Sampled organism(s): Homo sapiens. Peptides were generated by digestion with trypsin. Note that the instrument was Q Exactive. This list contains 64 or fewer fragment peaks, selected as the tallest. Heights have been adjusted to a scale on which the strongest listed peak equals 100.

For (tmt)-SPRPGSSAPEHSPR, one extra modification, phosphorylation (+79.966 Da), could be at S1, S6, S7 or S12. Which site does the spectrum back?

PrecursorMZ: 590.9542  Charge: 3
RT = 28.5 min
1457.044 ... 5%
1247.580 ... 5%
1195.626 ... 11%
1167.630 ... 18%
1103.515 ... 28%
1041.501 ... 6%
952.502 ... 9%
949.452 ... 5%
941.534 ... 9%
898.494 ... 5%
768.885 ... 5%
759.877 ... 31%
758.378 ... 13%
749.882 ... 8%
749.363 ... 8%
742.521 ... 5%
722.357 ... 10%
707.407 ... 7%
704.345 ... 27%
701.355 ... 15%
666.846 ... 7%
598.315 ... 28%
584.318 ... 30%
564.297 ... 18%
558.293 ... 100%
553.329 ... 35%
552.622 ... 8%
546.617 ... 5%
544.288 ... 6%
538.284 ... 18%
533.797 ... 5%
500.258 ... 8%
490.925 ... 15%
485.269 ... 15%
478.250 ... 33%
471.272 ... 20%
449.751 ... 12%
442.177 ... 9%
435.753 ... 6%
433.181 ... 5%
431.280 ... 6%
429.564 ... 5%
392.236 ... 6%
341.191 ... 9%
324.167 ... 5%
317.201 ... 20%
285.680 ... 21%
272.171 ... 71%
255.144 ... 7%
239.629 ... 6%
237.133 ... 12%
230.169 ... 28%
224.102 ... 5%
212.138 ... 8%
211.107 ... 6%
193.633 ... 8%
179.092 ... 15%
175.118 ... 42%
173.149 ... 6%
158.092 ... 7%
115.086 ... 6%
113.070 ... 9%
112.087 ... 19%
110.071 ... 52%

The site of modification is S12; the peptide is (tmt)-SPRPGSSAPEHS(ph)PR. The site that agrees with b(7)++ at 449.751, b(8)++ at 485.269 and b(10)++ at 598.315 is S12 and not S7. Supporting ion data: b(7)++ at 449.751, b(8)++ at 485.269 and b(10)++ at 598.315. Fit: S12, not S6. What is seen for b(3)++ at 285.680, b(1) at 317.201 and b(10)++ at 598.315 fits S12 and does not fit S1.

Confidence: 99%
Peak assignments:
imm H 110.07
imm R-NH3 112.09
y(1)-NH3 158.09
y(1) 175.12
whole tag 230.17
y(4)-H3PO4++ 239.63
y(2)-NH3 255.14
y(2) 272.17
b(3)++ 285.68
b(1) 317.20
y(3)-H3PO4 341.19
b(7)++ 449.75
y(4)-H3PO4 478.25
b(8)++ 485.27
b(9)++ 533.80
b(3)-NH3 553.33
precursor-H3PO4+++ 558.29
b(10)++ 598.32
b(11)++ 666.85
b(12)-H3PO4++ 701.36
y(6)-H3PO4 704.35
b(5)-NH3 707.41
b(13)-H3PO4++ 749.88
b(7) 898.49
y(9)-H3PO4 949.45
b(8)-NH3 952.50
y(11)-H3PO4 1103.52
a(10) 1167.63
b(10) 1195.63